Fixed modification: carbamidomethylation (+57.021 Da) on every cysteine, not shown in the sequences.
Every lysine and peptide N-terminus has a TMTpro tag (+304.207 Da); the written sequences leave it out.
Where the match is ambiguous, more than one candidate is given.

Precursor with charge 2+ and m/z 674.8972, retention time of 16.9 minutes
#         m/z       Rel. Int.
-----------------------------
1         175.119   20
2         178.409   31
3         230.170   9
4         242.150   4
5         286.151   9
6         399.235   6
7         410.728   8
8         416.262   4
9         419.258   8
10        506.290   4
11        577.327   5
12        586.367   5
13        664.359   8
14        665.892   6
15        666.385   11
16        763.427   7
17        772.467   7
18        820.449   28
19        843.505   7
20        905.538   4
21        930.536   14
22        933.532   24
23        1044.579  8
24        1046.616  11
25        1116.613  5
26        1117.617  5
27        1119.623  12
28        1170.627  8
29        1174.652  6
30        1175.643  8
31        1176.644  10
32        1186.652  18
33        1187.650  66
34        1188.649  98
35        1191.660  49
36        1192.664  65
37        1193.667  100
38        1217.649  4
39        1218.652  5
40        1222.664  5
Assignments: b6 (820.449); b7 (933.532); y1 (175.119); y9 (930.536); precursor-NH3++ (666.385); b8 (1046.616); y2-NH3 (286.151); b4 (664.359); b1 (419.258); b5 (763.427); y8 (843.505); y7 (772.467); precursor-H2O++ (665.892); y3-NH3 (399.235); y5 (586.367); b3 (577.327); a7 (905.538); y3 (416.262); b2 (506.290)
Rank 1: NSASVGIIQR
How sure: firm
Theoretical neutral mass: 1347.7795 Da
Mass error: +0.3 ppm
Intensity explained: 26%
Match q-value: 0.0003
From protein: Glycerol-3-phosphate acyltransferase 3 (GPAT3, Q53EU6)
Protein positions: 65-74
Order taken from the database: none

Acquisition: Material from Homo sapiens was analysed. Cleaved with trypsin. Instrument: Orbitrap Fusion Lumos; fragmentation: HCD.